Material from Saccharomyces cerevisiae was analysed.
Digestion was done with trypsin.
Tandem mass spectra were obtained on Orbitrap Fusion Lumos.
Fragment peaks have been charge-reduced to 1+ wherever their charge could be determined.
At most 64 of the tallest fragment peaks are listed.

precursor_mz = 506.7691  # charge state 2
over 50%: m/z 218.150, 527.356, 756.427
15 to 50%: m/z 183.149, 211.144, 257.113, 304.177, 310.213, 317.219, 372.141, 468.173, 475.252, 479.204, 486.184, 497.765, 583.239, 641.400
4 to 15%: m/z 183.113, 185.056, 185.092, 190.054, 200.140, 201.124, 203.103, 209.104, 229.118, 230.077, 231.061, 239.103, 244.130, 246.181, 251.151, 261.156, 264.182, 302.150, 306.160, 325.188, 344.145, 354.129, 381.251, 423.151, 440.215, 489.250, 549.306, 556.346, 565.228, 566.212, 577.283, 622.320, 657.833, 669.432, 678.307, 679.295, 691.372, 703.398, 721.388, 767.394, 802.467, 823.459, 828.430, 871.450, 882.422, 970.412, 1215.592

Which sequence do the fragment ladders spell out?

Precursor (2+) at m/z 506.7691: neutral mass 1011.524 Da.

Stepping through the y ions from the C-terminus, beginning from water plus a proton (19.018):
y2 218.150: +199.132 = a gap (could be A + K, in either order)
y3 317.219: +99.069 = V
y5 527.356: +210.137 = a gap (could be L/I + P, in either order)
y6 641.400: +114.044 = N
y7 756.427: +115.027 = D
y8 871.450: +115.023 = D
What is left from the last y ion to MH+: 141.08 = L/I with the terminal +27.99

From a start of one proton (1.007), the b ions read from the N-terminal end:
b2 257.113: +256.106 = a gap consistent with Q + Q
b3 372.141: +115.028 = D
b4 486.184: +114.043 = N
b5 583.239: +97.055 = P

Between the cleavages of b 583.239 and y 317.219, by the precursor mass: 113.08 = L/I

Result: [+27.9949]-LDDNPLV[199.132 Da], incomplete where a mass is shown. Each L may be isoleucine.

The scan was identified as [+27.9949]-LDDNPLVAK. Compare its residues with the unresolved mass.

199.132 Da is AK, whose residues add up to 199.132.
The whole peptide comes to 1011.524 Da, against 1011.524 measured.

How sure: fairly confident
Matched peaks:
  183.149 internal-PL-CO
  200.140 y2-H2O
  201.124 y2-NH3
  211.144 internal-PL
  218.150 y2
  229.118 a2
  230.077 internal-DN
  231.061 internal-DD
  239.103 b2-H2O
  257.113 b2
  264.182 y5++
  310.213 internal-PLV
  317.219 y3
  325.188 internal-NPL
  344.145 a3
  354.129 b3-H2O
  372.141 b3
  381.251 internal-PLVA
  440.215 internal-DNPL
  468.173 b4-H2O
  486.184 b4
  497.765 prec-H2O++
  527.356 y5
  565.228 b5-H2O
  566.212 b5-NH3
  583.239 b5
  641.400 y6
  678.307 b6-H2O
  679.295 b6-NH3
  756.427 y7
  871.450 y8